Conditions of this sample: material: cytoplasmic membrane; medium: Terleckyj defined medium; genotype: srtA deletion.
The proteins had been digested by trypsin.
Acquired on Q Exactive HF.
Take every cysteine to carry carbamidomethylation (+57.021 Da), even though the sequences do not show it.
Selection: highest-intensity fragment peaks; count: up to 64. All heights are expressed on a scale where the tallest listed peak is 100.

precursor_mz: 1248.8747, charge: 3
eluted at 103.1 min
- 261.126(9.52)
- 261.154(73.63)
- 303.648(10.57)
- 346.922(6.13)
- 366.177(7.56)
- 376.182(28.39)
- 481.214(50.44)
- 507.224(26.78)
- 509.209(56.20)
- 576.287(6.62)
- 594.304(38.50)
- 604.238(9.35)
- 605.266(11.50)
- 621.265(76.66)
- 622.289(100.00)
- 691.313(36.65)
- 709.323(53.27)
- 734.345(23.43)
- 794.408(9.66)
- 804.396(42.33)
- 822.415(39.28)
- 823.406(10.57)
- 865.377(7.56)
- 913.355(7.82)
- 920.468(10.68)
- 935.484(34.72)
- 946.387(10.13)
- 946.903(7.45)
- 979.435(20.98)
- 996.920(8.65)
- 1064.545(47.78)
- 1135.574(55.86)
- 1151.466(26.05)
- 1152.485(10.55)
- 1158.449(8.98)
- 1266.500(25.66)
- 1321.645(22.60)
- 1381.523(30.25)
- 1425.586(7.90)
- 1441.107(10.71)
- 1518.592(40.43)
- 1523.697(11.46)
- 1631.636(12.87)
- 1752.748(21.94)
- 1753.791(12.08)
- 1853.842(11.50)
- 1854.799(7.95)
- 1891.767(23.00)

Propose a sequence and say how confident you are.
AANDHLSILEAWSDNDTPYLHDDGDNMINMDNK (very strong)

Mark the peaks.
261.154 y2; 366.177 internal-DHL; 376.182 y3; 481.214 y8-H2O(2+); 507.224 y4; 509.209 b5; 604.238 y5-NH3; 605.266 b6-NH3; 621.265 y5; 622.289 b6; 691.313 b7-H2O; 709.323 b7; 734.345 y6; 794.408 a8; 804.396 b8-H2O; 822.415 b8; 865.377 y7; 935.484 b9; 946.387 y16(2+); 979.435 y8; 996.920 y17(2+); 1064.545 b10; 1135.574 b11; 1151.466 y10; 1266.500 y11; 1321.645 b12; 1381.523 y12; 1518.592 y13; 1523.697 b14; 1752.748 b16; 1853.842 b17; 1891.767 y16

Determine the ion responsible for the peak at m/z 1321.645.
The peak at m/z 1321.645 is the ion b12, which here means the first 12 residues (AANDHLSILEAW), charge 1+.

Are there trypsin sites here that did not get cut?
No site was missed.

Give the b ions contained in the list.
b5, b6, b7, b8, b9, b10, b11, b12, b14, b16 and b17.

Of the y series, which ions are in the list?
y2, y3, y4, y5, y6, y7, y8, y10, y11, y12, y13, y16 and y17.